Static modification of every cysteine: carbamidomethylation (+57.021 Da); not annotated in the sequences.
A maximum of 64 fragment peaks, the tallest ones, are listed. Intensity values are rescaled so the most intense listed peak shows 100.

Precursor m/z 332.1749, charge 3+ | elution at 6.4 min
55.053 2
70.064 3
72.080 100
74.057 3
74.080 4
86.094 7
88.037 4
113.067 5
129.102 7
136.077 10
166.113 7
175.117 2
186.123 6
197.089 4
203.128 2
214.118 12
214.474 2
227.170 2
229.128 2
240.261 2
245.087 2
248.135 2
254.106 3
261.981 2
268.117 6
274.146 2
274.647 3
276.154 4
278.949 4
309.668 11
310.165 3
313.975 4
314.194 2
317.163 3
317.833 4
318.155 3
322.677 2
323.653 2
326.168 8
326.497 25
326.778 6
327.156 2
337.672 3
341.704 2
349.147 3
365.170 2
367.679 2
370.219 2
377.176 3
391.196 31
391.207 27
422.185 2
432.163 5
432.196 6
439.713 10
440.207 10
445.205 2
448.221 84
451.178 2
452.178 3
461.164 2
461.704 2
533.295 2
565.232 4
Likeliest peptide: VNYATDRR [90%]
Formula: C41H67N15O14
Calculated monoisotopic mass: 993.4992 Da
Explained intensity: 65%
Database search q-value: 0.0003
Source protein: Glycine-rich RNA-binding protein 2 (L484_007114, W9RRE1)
Stretches of unproven order: V1-N2, T5-D6
Annotated peaks:
72.080,V immonium
88.037,D immonium
136.077,Y immonium
166.113,y2^2
175.117,y1
186.123,a2
197.089,b2-NH3
214.118,b2
274.146,y4^2
309.668,y5^2
314.194,y2-NH3
326.168,p-H2O^3
326.497,p-NH3^3
349.147,NYA internal
377.176,b3
391.196,y6^2
439.713,y7-NH3^2
448.221,b4
451.178,YATD internal

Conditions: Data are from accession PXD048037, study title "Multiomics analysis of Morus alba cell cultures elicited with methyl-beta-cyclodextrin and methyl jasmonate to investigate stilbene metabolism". Taxon: Morus alba. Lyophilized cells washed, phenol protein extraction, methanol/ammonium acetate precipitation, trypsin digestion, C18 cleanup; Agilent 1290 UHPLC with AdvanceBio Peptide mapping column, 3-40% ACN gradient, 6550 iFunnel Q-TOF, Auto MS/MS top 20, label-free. The sample: material: suspension culture cells; extract: total protein, phenol extraction, tryptic digest. Protein cleavage by trypsin. Setup: 6550 iFunnel Q-TOF LC/MS, CID.